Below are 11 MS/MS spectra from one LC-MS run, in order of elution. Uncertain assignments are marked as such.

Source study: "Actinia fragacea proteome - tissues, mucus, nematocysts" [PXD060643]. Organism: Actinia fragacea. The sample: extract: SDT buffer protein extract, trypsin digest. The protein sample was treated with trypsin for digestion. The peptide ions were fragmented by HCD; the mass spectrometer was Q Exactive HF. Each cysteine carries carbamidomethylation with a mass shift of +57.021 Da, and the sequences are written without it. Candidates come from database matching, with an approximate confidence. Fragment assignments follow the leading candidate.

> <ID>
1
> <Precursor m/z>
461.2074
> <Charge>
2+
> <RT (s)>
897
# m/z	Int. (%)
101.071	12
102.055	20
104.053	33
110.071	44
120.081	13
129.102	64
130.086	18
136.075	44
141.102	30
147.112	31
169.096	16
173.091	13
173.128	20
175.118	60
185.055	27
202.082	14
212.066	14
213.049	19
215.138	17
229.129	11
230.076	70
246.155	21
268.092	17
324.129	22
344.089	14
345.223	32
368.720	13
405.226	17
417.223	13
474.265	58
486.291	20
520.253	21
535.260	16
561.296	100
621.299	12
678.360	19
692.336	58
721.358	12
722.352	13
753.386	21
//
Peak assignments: 175.118 (y1 +R), 246.155 (y2 +A), 345.223 (y3 +V), 474.265 (y4 +E), 561.296 (y5 +S), 692.336 (y6 +M), 230.076 (b2 +DN), 229.129 (y2-17), 212.066 (b2-18), 213.049 (b2-17), 344.089 (b3-17), 202.082 (a2), 102.055 (imm E), 104.053 (imm M)
Likeliest peptide: DNMSEVAR - 0.99
Modifications: none
Bonds covered: 6 of 7
Residues the ladder does not order: D1-N2

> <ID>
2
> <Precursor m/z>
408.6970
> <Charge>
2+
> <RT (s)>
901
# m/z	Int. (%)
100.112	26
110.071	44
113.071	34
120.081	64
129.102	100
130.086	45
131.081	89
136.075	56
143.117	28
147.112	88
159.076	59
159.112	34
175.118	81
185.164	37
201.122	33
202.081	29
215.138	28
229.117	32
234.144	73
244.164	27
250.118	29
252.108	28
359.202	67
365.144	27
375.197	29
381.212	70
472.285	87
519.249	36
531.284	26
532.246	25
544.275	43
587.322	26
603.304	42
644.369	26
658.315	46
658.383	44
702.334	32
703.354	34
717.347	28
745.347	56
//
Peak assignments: 147.112 (y1 +K), 234.144 (y2 +S), 381.212 (y3 +F), 544.275 (y4 +Y), 658.315 (y5 +N), 745.347 (y6 +S), 159.076 (b2 +AS), 129.102 (y1-18), 130.086 (y1-17), 131.081 (a2), 365.144 (internal-SNY), 120.081 (imm F), 136.075 (imm Y)
Likeliest peptide: ASNYFSK - 0.99
Modifications: none
Bonds covered: 6 of 6
Residues the ladder does not order: none

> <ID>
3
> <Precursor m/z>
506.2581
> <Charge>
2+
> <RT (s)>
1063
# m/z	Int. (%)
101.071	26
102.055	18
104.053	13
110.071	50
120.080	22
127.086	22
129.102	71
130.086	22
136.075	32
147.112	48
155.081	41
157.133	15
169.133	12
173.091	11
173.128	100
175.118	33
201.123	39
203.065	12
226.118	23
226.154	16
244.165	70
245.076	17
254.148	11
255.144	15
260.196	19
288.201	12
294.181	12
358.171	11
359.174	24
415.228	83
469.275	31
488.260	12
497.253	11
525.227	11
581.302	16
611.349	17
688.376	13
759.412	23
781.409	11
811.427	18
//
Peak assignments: 147.112 (y1 +K), 244.165 (y2 +P), 469.275 (y4 +PQ), 129.102 (y1-18), 130.086 (y1-17), 226.154 (y2-18), 525.227 (b5-18), 101.071 (a1), 497.253 (parent-18(2+)), 102.055 (imm E)
Likeliest peptide: QGDELPQPK - 0.70

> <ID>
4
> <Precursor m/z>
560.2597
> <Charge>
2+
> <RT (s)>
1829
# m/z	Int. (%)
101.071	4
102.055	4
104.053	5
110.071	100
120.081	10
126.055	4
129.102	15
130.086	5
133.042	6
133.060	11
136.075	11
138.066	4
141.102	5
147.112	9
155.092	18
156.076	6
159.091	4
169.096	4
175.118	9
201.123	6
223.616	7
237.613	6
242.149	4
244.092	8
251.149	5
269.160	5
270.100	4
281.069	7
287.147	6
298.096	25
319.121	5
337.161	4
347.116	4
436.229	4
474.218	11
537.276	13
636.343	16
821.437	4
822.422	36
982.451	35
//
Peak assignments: no ion series assigned
Likeliest peptide: no reliable match

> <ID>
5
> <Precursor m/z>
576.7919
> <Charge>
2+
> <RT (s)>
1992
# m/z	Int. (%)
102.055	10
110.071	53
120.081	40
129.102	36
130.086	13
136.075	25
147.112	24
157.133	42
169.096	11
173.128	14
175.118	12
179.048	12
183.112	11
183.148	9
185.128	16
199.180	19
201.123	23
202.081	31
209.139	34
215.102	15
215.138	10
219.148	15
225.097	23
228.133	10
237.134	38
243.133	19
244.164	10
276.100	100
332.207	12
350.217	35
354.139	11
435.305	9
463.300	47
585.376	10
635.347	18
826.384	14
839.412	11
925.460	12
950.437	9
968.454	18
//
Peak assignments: 147.112 (y1 +K), 839.412 (y7), 968.454 (y8 +E), 185.128 (b2 +AI), 129.102 (y1-18), 130.086 (y1-17), 950.437 (y8-18), 157.133 (a2), 102.055 (imm E), 136.075 (imm Y)
Likeliest peptide: AIETEIEGYK - 0.70; else LAELESEYAK - 0.10
More than one peptide fits the precursor and some of the fragments.

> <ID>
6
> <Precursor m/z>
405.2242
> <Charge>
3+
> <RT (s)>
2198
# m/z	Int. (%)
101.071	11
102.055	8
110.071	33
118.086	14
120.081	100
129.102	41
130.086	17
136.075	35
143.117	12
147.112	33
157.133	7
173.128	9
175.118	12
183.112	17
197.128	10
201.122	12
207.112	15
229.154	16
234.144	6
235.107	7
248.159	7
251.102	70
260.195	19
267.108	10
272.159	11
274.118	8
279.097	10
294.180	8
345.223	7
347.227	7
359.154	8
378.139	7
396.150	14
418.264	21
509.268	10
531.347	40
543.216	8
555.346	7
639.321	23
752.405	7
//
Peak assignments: 147.112 (y1 +K), 260.195 (y2 +L), 267.108 (b2 +EH), 396.150 (b3 +E), 543.216 (b4 +F), 129.102 (y1-18), 130.086 (y1-17), 555.346 (y5-17), 378.139 (b3-18), 102.055 (a1), 101.071 (imm Q), 110.071 (imm H), 120.081 (imm F)
Likeliest peptide: EHEFVQAILK - 0.99
Modifications: none
Bonds covered: 5 of 9
Residues the ladder does not order: E1-H2, V5-I8

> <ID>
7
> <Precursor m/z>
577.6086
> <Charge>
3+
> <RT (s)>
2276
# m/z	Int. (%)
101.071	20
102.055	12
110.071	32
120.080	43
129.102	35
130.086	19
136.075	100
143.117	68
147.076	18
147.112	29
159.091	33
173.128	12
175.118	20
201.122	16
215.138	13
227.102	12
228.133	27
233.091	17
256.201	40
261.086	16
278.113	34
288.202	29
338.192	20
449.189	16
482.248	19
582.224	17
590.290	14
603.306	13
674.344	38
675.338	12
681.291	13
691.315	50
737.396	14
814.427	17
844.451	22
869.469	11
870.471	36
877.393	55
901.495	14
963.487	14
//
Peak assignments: 147.112 (y1 +K), 737.396 (y5), 963.487 (y7 +PE), 482.248 (y7(2+)), 582.224 (b6), 681.291 (b7 +V), 129.102 (y1-18), 130.086 (y1-17), 101.071 (imm Q), 102.055 (imm E), 110.071 (imm H), 136.075 (imm Y), 159.091 (imm W)
Likeliest peptide: GHDNTGVSPEWYLQK - 0.85
Modifications: none
Bonds covered: 5 of 14
Residues the ladder does not order: G1-G6, P9-E10, W11-Q14

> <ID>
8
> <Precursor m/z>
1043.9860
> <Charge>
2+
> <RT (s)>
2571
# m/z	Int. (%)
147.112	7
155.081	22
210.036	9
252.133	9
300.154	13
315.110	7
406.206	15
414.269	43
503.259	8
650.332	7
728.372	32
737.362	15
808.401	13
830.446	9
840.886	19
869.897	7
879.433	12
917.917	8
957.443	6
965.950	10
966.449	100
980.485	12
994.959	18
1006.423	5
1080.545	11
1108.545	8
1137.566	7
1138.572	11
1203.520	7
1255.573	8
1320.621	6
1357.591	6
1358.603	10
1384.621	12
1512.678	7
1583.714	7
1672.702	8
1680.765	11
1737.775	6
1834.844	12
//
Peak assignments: 147.112 (y1 +K), 728.372 (y6), 1358.603 (b13), 1737.775 (b16 +EIH), 1583.714 (b15-17)
Likeliest peptide: EAKNAVDTDYGHGEIHAMK selected as M+1 - 0.20; else RNNTKNHEM[Oxidation]DAMVDIGPK selected as M+1 - 0.10
More than one peptide fits the precursor and some of the fragments.

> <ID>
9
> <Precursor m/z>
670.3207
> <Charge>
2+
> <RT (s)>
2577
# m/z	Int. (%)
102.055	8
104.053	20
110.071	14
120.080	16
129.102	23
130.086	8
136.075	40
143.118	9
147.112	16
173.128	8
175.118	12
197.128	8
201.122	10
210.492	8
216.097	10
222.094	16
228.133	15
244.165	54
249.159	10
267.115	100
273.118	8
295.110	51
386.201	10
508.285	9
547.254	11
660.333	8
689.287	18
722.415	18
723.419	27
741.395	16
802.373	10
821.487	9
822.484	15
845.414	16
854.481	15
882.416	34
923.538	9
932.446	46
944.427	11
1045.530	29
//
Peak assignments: 147.112 (y1 +K), 244.165 (y2 +P), 547.254 (y5 +GMD), 660.333 (y6 +L), 845.414 (y8 +GQ), 932.446 (y9 +S), 1045.530 (y10 +I), 295.110 (b2 +MY), 129.102 (y1-18), 130.086 (y1-17), 267.115 (a2), 173.128 (internal-IS-28), 201.122 (internal-IS), 273.118 (internal-SGQ), 386.201 (internal-ISGQ), 104.053 (imm M), 136.075 (imm Y)
Likeliest peptide: MYISGQLGMDPK - 0.99
Modifications: none
Bonds covered: 7 of 11
Residues the ladder does not order: M1-Y2, G5-Q6, G8-D10

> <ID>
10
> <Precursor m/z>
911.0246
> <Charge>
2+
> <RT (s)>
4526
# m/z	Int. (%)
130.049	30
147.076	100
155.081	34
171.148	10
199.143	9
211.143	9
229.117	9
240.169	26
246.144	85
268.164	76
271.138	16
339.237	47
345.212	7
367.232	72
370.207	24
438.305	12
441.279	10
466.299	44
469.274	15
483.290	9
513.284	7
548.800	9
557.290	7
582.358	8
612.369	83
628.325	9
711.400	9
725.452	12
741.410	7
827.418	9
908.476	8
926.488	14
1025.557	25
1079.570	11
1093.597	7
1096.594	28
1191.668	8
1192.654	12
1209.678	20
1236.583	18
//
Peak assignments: 147.076 (y1 +Q), 246.144 (y2 +V), 345.212 (y3 +V), 612.369 (y6 +PGL), 725.452 (y7 +L), 199.143 (b2 +VV), 370.207 (b4 +NG), 469.274 (b5 +V), 582.358 (b6 +L), 711.400 (b7 +E), 926.488 (b9 +TN), 1025.557 (b10 +V), 1096.594 (b11 +A), 1209.678 (b12 +L), 130.049 (y1-17), 229.117 (y2-17), 908.476 (b9-18), 1079.570 (b11-17), 1191.668 (b12-18), 1192.654 (b12-17), 171.148 (a2), 441.279 (a5), 155.081 (internal-PG), 211.143 (internal-LP), 268.164 (internal-LPG), 271.138 (internal-VNG), 367.232 (internal-PGLV), 466.299 (internal-PGLVV)
Likeliest peptide: VVNGVLETNVALPGLVVQ - 0.99
Modifications: none
Bonds covered: 12 of 17
Residues the ladder does not order: N3-G4, T8-N9, P13-L15

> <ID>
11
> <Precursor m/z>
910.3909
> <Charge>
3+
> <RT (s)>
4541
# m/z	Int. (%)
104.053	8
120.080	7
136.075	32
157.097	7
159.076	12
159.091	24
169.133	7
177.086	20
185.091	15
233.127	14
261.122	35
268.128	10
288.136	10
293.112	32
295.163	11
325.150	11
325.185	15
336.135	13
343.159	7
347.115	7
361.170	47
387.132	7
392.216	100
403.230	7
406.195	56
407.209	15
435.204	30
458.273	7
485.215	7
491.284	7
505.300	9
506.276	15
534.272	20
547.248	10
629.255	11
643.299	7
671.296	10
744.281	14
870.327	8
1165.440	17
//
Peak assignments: 177.086 (y2 +TG), 361.170 (y4 +PS), 547.248 (y5 +W), 157.097 (b2 +VG), 288.136 (b3 +M), 435.204 (b4 +F), 534.272 (b5 +V), 159.076 (y2-18), 343.159 (y4-18), 407.209 (a4), 506.276 (a5), 325.185 (internal-PVQ), 336.135 (internal-GMF), 387.132 (internal-PEC), 485.215 (internal-PVQC), 629.255 (internal-PECLE), 671.296 (internal-PVQCW), 744.281 (internal-PECLED), 104.053 (imm M), 120.080 (imm F), 136.075 (imm Y), 159.091 (imm W)
Likeliest peptide: VGMFVPECLEDGSYNPVQCWPSTG - 0.90
Modifications: only the fixed ones
Bonds covered: 7 of 23
Residues the ladder does not order: V1-G2, P6-C19, P21-S22, T23-G24